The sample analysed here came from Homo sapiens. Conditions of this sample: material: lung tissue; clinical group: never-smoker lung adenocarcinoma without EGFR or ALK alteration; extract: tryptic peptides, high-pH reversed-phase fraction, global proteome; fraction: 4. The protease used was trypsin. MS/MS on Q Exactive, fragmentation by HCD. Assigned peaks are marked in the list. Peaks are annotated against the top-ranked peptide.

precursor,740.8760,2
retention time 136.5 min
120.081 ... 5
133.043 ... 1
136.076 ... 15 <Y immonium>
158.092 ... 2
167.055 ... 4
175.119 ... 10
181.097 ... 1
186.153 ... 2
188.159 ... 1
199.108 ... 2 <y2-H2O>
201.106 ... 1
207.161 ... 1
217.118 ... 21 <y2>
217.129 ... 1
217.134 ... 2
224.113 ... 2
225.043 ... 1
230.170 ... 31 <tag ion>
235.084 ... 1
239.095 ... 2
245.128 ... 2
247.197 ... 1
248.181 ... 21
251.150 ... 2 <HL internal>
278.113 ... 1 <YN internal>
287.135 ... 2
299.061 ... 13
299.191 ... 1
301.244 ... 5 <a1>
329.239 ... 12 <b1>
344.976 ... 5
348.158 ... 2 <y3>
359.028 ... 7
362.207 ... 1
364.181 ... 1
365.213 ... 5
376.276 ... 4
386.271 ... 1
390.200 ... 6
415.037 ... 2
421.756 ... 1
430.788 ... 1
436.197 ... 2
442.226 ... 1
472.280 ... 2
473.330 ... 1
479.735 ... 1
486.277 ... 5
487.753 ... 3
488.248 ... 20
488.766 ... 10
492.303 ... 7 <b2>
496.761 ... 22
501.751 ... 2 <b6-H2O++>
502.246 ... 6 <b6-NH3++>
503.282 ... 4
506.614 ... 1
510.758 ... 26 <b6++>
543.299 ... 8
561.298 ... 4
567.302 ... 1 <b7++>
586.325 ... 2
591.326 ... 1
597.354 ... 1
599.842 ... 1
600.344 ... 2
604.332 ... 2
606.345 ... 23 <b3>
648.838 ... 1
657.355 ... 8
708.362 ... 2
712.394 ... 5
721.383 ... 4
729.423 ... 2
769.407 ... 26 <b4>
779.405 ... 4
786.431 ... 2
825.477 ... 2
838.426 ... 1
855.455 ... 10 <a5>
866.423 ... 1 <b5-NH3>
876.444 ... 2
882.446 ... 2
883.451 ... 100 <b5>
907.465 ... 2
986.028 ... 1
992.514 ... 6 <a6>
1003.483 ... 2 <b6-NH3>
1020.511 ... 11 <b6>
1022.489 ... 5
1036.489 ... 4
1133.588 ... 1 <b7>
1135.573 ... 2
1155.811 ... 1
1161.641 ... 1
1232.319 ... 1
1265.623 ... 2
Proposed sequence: (tmt)-VYNYNHLMPT
Chance of being right: 99%
PTMs: a TMT 6/10/11-plex tag on the N-terminus
Calculated mass: 1479.7383 Da
Matched intensity: 54%
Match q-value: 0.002
Species: Homo sapiens
Precursor neutral mass: 1479.737 Da
Specificity: one end was not made by the enzyme